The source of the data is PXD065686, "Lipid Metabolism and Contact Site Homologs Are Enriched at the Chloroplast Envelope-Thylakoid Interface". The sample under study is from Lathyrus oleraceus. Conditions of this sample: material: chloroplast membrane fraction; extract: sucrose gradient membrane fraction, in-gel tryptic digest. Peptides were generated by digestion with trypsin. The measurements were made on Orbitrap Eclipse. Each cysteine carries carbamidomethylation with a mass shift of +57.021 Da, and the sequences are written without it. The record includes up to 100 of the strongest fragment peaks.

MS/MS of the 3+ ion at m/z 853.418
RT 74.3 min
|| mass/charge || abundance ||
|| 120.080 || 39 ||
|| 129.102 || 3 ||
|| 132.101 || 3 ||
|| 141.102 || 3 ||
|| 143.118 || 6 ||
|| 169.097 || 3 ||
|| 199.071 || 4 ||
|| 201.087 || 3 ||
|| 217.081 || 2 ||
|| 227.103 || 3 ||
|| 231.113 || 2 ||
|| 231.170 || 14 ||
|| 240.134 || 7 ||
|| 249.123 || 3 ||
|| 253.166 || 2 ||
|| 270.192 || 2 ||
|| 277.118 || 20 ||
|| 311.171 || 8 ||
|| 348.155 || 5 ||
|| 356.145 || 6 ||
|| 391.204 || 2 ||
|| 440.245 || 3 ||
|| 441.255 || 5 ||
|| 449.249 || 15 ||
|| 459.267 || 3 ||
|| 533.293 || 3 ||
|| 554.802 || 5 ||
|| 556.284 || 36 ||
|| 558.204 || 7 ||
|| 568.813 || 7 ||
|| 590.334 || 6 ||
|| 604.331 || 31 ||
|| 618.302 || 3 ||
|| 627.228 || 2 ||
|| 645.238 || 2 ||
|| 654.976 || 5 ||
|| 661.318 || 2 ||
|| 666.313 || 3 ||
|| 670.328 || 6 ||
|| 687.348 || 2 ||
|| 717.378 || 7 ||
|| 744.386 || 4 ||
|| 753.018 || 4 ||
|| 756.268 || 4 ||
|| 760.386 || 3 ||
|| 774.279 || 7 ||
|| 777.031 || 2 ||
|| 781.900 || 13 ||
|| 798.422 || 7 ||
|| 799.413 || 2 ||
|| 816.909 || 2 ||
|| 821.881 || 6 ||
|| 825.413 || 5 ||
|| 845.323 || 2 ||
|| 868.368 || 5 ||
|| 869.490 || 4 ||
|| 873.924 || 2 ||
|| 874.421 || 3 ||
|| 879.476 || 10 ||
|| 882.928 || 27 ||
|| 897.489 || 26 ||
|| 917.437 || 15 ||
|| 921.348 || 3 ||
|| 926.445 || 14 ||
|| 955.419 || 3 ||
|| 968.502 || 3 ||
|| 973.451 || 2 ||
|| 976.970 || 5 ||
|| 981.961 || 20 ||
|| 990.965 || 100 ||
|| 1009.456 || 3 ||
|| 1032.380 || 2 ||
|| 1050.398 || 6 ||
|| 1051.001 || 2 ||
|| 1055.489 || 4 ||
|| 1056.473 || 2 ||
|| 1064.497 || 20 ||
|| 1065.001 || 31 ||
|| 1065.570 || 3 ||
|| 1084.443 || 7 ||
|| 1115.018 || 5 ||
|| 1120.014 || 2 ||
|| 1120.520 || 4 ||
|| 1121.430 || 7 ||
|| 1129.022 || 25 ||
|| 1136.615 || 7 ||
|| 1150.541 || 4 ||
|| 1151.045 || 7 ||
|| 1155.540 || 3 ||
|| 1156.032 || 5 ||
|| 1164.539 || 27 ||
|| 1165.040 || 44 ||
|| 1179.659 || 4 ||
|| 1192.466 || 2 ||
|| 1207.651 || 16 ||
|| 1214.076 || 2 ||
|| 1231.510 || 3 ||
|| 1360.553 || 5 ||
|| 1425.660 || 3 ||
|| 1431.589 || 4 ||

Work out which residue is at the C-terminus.
Leucine or isoleucine (L/I).

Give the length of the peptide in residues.
Number of residues: 24.

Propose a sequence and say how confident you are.
LRGNN(deam)NKVPAAAPEESDSEFEAVI 0.85; or LRGNNN(deam)KVPAAAPEESDSEFEAVI 0.10

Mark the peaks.
990.965 [b19^2+], 1165.040 [b22^2+ M+1], 120.080 [imm. F], 556.284 [b5], 1065.001 [b20^2+ M+1], 604.331 [b12^2+], 882.928 [b17^2+], 1164.539 [b22^2+], 897.489 [b8], 1129.022 [b21^2+], 277.118 [int(EF)], 1064.497 [b20^2+], 981.961 [b19-H2O^2+], 1207.651 [b12], 449.249 [b8^2+], 917.437 [b18-H2O^2+], 926.445 [b18^2+], 231.170 [y2], 781.900 [b15^2+], 879.476 [b8-H2O], 311.171 [int(PAAA)], 558.204 [int(PEESD)], 240.134 [int(PAA)], 798.422 [b7], 568.813 [b11^2+], 1136.615 [b11], 717.378 [b14^2+], 670.328 [b6], 356.145 [int(PEE)], 825.413 [b16^2+], 348.155 [int(FEA)], 1156.032 [b22-NH3^2+], 441.255 [b4], 1120.520 [b21-H2O^2+ M+1], 869.490 [a8], 199.071 [int(ES-H2O)], 1055.489 [b20-H2O^2+], 1179.659 [a12], 533.293 [b10^2+], 249.123 [int(EF-CO)], 874.421 [b17-NH3^2+], 132.101 [y1], 440.245 [b8-H2O^2+], 201.087 [int(EA)], 1065.570 [b10], 1155.540 [b22-H2O^2+], 227.103 [int(PE)], 169.097 [int(PA)], 141.102 [int(PA-CO)], 873.924 [b17-H2O^2+], 1120.014 [b21-H2O^2+], 645.238 [int(PEESDS)], 217.081 [int(ES)], 253.166 [b2-NH3], 270.192 [b2], 816.909 [b16-NH3^2+], 1214.076 [b23^2+], 391.204 [b7-NH3^2+]

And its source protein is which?
Uncharacterized protein (KIW84_040770, A0A9D5AKI6, Pisum sativum), residues 133 to 156.